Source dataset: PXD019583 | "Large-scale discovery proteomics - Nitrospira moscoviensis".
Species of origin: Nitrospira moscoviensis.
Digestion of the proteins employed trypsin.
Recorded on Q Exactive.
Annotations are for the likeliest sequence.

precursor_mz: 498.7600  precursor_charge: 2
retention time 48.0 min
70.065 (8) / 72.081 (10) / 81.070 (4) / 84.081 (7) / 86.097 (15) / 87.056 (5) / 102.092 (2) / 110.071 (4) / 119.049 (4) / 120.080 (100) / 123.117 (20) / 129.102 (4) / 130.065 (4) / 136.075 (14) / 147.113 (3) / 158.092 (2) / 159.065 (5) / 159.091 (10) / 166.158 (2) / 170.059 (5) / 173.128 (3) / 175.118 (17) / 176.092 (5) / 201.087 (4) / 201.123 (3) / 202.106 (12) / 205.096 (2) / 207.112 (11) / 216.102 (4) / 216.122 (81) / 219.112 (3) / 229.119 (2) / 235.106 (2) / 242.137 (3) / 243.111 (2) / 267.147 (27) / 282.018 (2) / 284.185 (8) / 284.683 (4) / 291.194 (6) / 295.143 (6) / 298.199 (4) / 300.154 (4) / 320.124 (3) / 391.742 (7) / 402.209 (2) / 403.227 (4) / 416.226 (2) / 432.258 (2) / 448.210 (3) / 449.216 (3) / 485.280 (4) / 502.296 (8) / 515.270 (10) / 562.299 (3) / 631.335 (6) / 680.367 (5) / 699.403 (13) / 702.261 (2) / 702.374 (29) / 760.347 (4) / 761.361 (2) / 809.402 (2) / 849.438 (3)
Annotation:
y1	175.118
y3	403.227
y4	502.296
y5	631.335
y6	702.374
y7	849.438
b2	295.143
y1-NH3	158.092
y7-H2O^2	416.226
a2	267.147
int AEV	300.154
imm V	72.081
imm F	120.080
Possible sequences: {"FFAEVVER": "99%"}
Formula: C47H69N11O13
Calculated mass: 995.5076 Da
Error: -2.2 ppm
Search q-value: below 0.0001
Observed mass: 995.505 Da
Residues whose order the peaks leave open: V6-E7